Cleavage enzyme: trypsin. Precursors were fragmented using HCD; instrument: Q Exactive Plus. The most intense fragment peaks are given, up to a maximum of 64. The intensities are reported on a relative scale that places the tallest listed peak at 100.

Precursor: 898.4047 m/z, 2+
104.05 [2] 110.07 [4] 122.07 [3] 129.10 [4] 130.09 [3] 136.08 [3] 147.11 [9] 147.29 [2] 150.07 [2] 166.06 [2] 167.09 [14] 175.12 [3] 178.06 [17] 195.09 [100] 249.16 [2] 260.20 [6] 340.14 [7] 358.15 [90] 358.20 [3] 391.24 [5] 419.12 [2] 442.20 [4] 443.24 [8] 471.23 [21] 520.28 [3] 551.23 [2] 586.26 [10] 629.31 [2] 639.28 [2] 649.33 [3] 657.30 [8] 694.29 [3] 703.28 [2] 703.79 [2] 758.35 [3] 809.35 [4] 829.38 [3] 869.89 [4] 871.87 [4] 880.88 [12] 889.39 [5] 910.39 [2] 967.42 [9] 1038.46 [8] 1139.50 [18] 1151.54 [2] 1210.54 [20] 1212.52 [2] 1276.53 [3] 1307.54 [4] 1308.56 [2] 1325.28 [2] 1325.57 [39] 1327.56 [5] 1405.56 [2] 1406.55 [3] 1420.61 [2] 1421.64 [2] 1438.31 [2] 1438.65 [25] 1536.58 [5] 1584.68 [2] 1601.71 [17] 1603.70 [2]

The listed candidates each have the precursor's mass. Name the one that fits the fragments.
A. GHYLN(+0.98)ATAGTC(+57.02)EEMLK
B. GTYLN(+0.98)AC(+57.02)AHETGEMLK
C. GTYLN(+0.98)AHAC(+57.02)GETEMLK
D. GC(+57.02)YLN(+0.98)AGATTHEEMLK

A; GHYLN(+0.98)ATAGTC(+57.02)EEMLK. b and y ions with a match: 25 for A, 9 for B, 13 for C and 10 for D.

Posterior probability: 0.99
Peak labels: y1 +K = 147.11; y2 +L = 260.20; y3 +M = 391.24; y4 +E = 520.28; y5 +E = 649.33; y6 +C(+57.02) = 809.35; y7 +T = 910.39; y8 +G = 967.42; y9 +A = 1038.46; y10 +T = 1139.50; y11 +A = 1210.54; y12 +N(+0.98) = 1325.57; y13 +L = 1438.65; y14 +Y = 1601.71; y15²⁺ +H = 869.89; b2 +GH = 195.09; b3 +Y = 358.15; b4 +L = 471.23; b5 +N(+0.98) = 586.26; b6 +A = 657.30; b7 +T = 758.35; b8 +A = 829.38; b12 = 1276.53; b13 +E = 1405.56; b13²⁺ = 703.28; y1-H2O = 129.10; y1-NH3 = 130.09; y13-NH3 = 1421.64; y14-NH3 = 1584.68; b3-H2O = 340.14; b6-H2O = 639.28; b13-H2O²⁺ = 694.29; a2 = 167.09; a4 = 443.24; precursor-H2O²⁺ = 889.39; int. C(+57.02)EE = 419.12; Imm-M = 104.05; Imm-H = 110.07; Imm-Y = 136.08; b13²⁺ 13C = 703.79